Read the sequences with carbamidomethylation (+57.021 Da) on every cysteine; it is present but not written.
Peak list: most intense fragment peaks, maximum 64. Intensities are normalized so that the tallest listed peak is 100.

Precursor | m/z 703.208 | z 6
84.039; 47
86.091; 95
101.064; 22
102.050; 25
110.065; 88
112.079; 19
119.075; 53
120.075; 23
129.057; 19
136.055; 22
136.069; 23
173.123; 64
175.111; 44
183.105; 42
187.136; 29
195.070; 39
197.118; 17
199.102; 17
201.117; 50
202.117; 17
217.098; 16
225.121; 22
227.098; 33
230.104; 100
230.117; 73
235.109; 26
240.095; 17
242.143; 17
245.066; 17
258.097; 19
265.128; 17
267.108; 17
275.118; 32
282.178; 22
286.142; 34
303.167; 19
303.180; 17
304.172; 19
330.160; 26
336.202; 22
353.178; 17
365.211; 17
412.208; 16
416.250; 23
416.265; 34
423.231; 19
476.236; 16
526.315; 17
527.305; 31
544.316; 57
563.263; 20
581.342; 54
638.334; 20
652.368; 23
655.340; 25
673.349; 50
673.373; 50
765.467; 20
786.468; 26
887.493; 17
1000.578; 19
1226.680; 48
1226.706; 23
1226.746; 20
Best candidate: TQVTVEYDENNKPVRIDAIVISTQHHPEITLEQIQR, weak
Observed mass: 4213.204 Da
Annotation: 202.117 = a2 | 230.117 = b2 | 303.180 = y2 | 416.265 = y3 | 526.315 = y4-H2O | 527.305 = y4-NH3 | 544.316 = y4 | 655.340 = y5-H2O | 673.373 = y5 | 887.493 = y7 | 1000.578 = y8 | 1226.680 = y10

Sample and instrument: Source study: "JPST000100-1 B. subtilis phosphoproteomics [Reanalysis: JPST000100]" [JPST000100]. Species: Bacillus subtilis. Sample conditions: extract: phosphopeptide enrichment. Digested with trypsin. Instrument of acquisition: TripleTOF 5600.